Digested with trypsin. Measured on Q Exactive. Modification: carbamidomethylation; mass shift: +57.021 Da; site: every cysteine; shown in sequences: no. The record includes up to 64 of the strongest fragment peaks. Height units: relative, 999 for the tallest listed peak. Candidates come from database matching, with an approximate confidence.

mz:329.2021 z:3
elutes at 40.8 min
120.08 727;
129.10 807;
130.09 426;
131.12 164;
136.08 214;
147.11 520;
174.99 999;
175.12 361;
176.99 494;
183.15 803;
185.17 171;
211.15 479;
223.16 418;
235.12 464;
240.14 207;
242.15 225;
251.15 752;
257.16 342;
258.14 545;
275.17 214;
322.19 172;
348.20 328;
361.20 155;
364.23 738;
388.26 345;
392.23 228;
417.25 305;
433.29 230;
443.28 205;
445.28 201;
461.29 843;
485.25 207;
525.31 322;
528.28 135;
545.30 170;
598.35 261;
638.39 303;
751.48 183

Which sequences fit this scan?
HPLLHIQK (prob. 99%)

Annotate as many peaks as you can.
147.11 [y(1)] | 275.17 [y(2)] | 388.26 [y(3)] | 525.31 [y(4)] | 638.39 [y(5)] | 751.48 [y(6)] | 235.12 [b(2)] | 348.20 [b(3)] | 461.29 [b(4)] | 598.35 [b(5)] | 129.10 [y(1)-H2O] | 130.09 [y(1)-NH3] | 257.16 [y(2)-H2O] | 258.14 [y(2)-NH3] | 443.28 [b(4)-H2O] | 433.29 [a(4)] | 364.23 [internal-LLH]

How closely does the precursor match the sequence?
Theoretical m/z = 329.2029, thus error = -2.4 ppm.

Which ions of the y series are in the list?
y1, y2, y3, y4, y5 and y6.